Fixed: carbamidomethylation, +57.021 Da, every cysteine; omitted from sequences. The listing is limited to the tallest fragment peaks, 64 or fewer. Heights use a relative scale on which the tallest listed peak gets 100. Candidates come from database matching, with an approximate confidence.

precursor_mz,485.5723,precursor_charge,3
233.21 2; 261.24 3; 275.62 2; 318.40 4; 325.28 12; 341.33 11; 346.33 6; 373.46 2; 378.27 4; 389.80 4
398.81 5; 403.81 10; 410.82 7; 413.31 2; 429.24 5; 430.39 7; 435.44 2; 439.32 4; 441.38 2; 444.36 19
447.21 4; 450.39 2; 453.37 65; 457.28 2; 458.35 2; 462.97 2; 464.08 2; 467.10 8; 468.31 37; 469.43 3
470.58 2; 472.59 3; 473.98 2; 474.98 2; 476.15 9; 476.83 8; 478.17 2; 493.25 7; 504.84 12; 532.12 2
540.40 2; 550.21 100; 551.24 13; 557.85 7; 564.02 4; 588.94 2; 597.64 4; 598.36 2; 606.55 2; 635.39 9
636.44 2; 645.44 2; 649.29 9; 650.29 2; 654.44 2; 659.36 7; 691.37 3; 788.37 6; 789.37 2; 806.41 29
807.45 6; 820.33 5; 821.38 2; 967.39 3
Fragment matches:
550.21,y5
453.37,b8^2
806.41,b7
444.36,b8-18^2
551.24,y5+i
504.84,y9^2
325.28,y6^2
403.81,b7^2
476.15,y4-17
649.29,y6
493.25,y4
659.36,b6
807.45,b7+i
788.37,b7-18
398.81,y7^2
429.24,b4-18
447.21,b4
378.27,y3
261.24,b2
650.29,y6+i
275.62,y5^2
789.37,b7-18+i
Peptide: IFSVPDFVGDACK
Confidence in the match: very strong, 99%
Modified residues: only the fixed ones; Chemical formula: C66H99N15O20S; Share of listed intensity explained: 65%; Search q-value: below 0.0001; Neutral mass: 1453.695 Da

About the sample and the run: The biological material was derived from Magallana gigas. Conditions of this sample: material: gill mitochondria; extract: phosphoprotein-enriched mitochondrial proteins. The digest was prepared with trypsin. MS2 fragmentation method: CID. Fragments were measured at unit resolution, so match them within 0.5 m/z.